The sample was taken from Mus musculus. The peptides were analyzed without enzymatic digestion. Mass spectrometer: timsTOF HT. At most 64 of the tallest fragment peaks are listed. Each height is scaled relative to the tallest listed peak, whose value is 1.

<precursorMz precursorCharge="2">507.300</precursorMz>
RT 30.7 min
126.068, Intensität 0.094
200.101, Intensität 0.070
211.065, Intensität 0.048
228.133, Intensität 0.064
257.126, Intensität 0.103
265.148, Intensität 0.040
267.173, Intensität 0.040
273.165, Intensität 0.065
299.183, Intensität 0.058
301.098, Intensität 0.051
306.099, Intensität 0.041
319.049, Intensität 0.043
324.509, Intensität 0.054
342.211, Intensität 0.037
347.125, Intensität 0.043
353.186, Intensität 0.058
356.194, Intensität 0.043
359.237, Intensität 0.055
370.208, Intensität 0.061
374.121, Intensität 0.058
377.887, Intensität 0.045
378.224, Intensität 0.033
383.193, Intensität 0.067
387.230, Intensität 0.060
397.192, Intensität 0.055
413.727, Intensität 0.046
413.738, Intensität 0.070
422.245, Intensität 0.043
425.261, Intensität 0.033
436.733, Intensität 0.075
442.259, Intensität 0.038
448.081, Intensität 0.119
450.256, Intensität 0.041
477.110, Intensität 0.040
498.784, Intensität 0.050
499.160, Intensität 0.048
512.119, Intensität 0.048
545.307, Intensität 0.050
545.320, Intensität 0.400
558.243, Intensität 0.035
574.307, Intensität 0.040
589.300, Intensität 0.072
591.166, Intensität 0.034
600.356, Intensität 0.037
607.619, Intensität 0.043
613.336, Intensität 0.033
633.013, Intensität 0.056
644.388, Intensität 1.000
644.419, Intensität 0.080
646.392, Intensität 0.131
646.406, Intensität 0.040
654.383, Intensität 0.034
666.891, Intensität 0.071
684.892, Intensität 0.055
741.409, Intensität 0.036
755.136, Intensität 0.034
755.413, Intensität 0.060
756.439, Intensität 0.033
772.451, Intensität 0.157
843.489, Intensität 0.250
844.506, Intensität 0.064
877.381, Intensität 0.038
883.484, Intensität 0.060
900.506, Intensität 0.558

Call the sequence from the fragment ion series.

The 2+ precursor ion, m/z 507.300, has neutral mass 1012.585 Da.

The y series goes from the C-terminus, and its starting value is water plus a proton (19.018):
y 359.237: +340.219 = unidentified residues
y 545.320: +186.083 = W
y 644.388: +99.068 = V
y 772.451: +128.063 = Q
y 843.489: +71.038 = A
y 900.506: +57.017 = G
Intact peptide (MH+) less the final y ion: 113.09 = L/I

So far the sequence reads LGAQVW[gap 340.219], with masses in place of the unread parts. Leu and Ile weigh the same, so both are written L.

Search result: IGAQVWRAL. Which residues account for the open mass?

The gap of 340.219 is RAL, calculated 340.222.
Calculated mass 1012.582 Da; observed 1012.585 Da.

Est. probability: 99%
Fragment matches: int QV = 228.133 | int GAQ = 257.126 | y4^2 = 273.165 | y3-NH3 = 342.211 | b4-NH3 = 353.186 | int GAQV = 356.194 | y3 = 359.237 | b4 = 370.208 | y7^2 = 422.245 | int VWR = 442.259 | precursor-NH3^2 = 498.784 | y4 = 545.320 | y5 = 644.388 | y6-NH3 = 755.413 | y6 = 772.451 | y7 = 843.489 | y8-NH3 = 883.484 | y8 = 900.506